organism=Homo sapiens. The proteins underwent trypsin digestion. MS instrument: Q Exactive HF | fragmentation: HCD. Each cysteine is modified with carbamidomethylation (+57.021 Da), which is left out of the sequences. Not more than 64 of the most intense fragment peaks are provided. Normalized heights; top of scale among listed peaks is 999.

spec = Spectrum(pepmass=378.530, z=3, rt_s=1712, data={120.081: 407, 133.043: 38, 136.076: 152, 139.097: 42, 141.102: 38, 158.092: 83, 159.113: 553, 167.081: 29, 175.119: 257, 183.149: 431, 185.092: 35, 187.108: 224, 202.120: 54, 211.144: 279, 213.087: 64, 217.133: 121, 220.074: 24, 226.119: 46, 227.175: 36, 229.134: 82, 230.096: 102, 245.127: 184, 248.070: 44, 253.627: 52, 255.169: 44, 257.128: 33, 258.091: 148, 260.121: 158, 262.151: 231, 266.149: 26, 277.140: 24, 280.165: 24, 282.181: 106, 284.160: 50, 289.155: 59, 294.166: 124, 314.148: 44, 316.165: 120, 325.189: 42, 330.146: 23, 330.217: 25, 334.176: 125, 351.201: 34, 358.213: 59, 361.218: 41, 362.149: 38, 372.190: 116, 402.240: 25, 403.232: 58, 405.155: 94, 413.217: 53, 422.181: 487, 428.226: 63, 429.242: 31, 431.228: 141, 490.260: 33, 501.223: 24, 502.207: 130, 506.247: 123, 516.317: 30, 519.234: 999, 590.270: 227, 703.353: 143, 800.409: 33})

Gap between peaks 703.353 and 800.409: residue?
Here the gap is 97.056, a match for proline (P) with its residue mass of 97.053.

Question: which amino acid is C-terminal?
Arginine, i.e. R.

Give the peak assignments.
519.234 (y4); 159.113 (a2); 422.181 (y3); 183.149 (int(PL-28)); 120.081 (Imm-F); 211.144 (int(PL)); 175.119 (y1); 262.151 (y2); 590.270 (y5); 187.108 (b2); 245.127 (y2-17); 260.121 (y4^2); 258.091 (int(PC)); 703.353 (y6); 431.228 (b4); 502.207 (y4-17); 334.176 (b3); 316.165 (b3-18); 282.181 (int(PLA)); 230.096 (int(PC-28)); 405.155 (y3-17); 158.092 (y1-17); 358.213 (int(FPL)); 403.232 (a4); 413.217 (b4-18); 248.070 (int(CS)); 133.043 (Imm-C(cam)); 800.409 (y7); 501.223 (y4-18); 220.074 (int(CS-28))

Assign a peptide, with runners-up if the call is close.
SVFPLAPCSR
ID confidence: 99%
Other candidates: none found